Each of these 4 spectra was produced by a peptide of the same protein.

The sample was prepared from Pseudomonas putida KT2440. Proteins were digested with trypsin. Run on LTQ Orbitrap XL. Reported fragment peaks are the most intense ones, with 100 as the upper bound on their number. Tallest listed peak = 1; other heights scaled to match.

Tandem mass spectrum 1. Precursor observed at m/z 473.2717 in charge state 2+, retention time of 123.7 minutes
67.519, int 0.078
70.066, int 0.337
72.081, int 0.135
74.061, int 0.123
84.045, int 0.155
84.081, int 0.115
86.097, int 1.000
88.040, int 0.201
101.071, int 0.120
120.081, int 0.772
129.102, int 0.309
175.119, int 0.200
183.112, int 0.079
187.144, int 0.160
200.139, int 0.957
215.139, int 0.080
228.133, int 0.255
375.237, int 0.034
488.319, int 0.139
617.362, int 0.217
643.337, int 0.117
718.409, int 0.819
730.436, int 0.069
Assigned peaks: 175.12 -> y1 +R, 375.24 -> y3 +IS, 488.32 -> y4 +L, 617.36 -> y5 +E, 718.41 -> y6 +T, 228.13 -> b2 +NL, 200.14 -> a2, 187.14 -> LT-CO internal, 215.14 -> LT internal, 74.06 -> T immonium, 84.05 -> E-H2O immonium, 86.10 -> L/I immonium
Peptide call: NLTELISR
Confidence: 0.99
Other candidates: none found

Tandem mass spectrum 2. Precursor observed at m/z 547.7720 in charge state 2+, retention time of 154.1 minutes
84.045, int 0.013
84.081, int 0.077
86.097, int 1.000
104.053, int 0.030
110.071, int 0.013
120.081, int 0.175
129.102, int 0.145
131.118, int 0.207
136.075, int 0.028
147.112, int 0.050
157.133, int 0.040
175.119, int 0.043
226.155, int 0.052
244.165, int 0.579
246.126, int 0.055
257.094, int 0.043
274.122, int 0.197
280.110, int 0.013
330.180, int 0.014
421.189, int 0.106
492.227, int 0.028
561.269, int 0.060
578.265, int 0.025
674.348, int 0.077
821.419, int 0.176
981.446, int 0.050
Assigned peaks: 147.11 -> y1 +K, 244.17 -> y2 +P, 561.27 -> y5 +AMD, 674.35 -> y6 +L, 821.42 -> y7 +F, 981.45 -> y8 +C(cam), 274.12 -> b2 +IC(cam), 421.19 -> b3 +F, 129.10 -> y1-H2O, 226.16 -> y2-H2O, 246.13 -> a2, 492.23 -> C(cam)FLA internal, 84.08 -> K-NH3 immonium, 86.10 -> L/I immonium, 104.05 -> M immonium, 120.08 -> F immonium
Peptide call: IC(cam)FLAMDPK
Confidence: 0.99
Other candidates: none found

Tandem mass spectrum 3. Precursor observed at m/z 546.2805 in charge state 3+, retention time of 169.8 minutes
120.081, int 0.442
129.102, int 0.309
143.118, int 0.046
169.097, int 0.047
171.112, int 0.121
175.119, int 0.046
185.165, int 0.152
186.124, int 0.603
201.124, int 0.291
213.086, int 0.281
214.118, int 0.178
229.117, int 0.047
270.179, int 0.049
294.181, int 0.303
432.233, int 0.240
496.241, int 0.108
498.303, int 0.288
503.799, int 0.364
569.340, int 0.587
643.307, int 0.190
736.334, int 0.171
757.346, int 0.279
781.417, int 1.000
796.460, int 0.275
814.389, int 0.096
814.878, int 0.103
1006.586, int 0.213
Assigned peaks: 294.18 -> y2 +FK, 496.24 -> y4 +SD, 643.31 -> y5 +F, 757.35 -> y6 +N, 498.30 -> b4, 569.34 -> b5 +A, 781.42 -> b7 +PD, 129.10 -> y1-H2O, 432.23 -> b8-NH3++, 169.10 -> AP internal, 186.12 -> VN-CO internal, 201.12 -> LD-CO internal, 213.09 -> PD internal, 214.12 -> VN internal, 229.12 -> LD internal, 120.08 -> F immonium
Peptide call: LRLDAPDVNFSDFK
Confidence: 0.99
Other candidates: none found

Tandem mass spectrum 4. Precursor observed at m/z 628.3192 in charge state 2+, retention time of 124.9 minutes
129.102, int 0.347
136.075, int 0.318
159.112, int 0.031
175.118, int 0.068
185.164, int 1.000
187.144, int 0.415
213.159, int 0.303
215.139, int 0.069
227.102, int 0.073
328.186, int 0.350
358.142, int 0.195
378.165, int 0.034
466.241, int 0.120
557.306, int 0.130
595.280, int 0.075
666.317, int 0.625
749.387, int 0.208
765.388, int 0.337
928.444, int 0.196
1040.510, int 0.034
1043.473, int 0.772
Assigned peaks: 175.12 -> y1 +R, 466.24 -> y4 +AYG, 595.28 -> y5 +E, 666.32 -> y6 +A, 765.39 -> y7 +V, 928.44 -> y8 +Y, 1043.47 -> y9 +D, 213.16 -> b2 +VI, 328.19 -> b3 +D, 185.16 -> a2, 378.17 -> DYV internal, 136.08 -> Y immonium
Peptide call: VIDYVAEAYGR
Confidence: 0.99
Other candidates: none found

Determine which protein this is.
DNA polymerase III subunit alpha (dnaEA, Q88MG5).

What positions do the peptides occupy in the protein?
ICFLAMDPK (83-91), NLTELISR (95-102), VIDYVAEAYGR (416-426), LRLDAPDVNFSDFK (811-824).

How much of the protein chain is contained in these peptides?
42 of the 1174 residues, or 4%.